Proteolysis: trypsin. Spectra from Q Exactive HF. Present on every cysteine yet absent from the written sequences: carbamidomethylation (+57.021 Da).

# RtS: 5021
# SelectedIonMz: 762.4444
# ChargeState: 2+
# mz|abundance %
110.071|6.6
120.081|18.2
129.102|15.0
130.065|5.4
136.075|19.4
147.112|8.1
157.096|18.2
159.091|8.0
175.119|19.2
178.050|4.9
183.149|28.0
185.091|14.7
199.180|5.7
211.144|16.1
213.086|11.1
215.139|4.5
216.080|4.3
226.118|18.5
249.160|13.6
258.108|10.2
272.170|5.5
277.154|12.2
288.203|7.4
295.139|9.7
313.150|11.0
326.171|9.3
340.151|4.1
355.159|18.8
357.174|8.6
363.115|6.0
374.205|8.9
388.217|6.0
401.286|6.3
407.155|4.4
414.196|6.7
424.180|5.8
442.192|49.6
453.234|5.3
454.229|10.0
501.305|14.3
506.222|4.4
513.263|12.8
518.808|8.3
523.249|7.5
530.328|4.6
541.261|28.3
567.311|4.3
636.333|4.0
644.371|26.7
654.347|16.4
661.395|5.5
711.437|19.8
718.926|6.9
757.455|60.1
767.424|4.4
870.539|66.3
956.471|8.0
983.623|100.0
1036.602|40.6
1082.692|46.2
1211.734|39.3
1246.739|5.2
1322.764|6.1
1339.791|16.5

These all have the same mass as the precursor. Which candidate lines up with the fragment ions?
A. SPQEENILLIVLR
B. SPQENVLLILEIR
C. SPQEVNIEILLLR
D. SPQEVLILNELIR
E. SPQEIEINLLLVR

D, which is SPQEVLILNELIR. Ion matches (b and y): 9 for A, 10 for B, 12 for C, 18 for D and 8 for E.

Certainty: high, 99%
Matched peaks: 157.096 a2; 175.119 y1; 185.091 b2; 226.118 int. PQ; 258.108 int. QE; 288.203 y2; 295.139 b3-H2O; 313.150 b3; 355.159 int. PQE; 357.174 int. QEV; 401.286 y3; 414.196 a4; 424.180 b4-H2O; 442.192 b4; 454.229 int. PQEV; 513.263 a5; 523.249 b5-H2O; 530.328 y4; 541.261 b5; 567.311 int. PQEVL; 636.333 b6-H2O; 644.371 y5; 654.347 b6; 661.395 y11-H2O++; 718.926 y12++; 757.455 y6; 767.424 b7; 870.539 y7; 983.623 y8; 1082.692 y9; 1211.734 y10; 1322.764 y11-NH3; 1339.791 y11